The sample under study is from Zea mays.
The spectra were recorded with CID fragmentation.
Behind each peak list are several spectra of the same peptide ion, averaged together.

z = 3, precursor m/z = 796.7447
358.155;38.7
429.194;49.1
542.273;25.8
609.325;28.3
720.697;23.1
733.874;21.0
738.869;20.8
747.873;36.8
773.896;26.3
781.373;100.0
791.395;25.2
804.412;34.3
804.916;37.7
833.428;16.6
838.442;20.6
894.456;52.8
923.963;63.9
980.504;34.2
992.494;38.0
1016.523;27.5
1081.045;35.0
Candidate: DIEALGDKPAFISHIGDISYAR (prob. 0.90)
Mods: none | Monoisotopic mass: 2387.2121 Da | Explained intensity: 81% | Residues whose order the peaks leave open: D1-I2, G6-K8, P9-H14, G16-D17, I18-R22
Fragment annotation: 358.155: b3, 429.194: b4, 542.273: b5, 609.325: y5, 720.697: y20+++, 738.869: b14-H2O++, 747.873: b14++, 773.896: y14++, 781.373: y7, 804.412: b15++, 804.916: b15++ iso1, 894.456: y8, 923.963: y17++, 980.504: y18++, 992.494: b10-H2O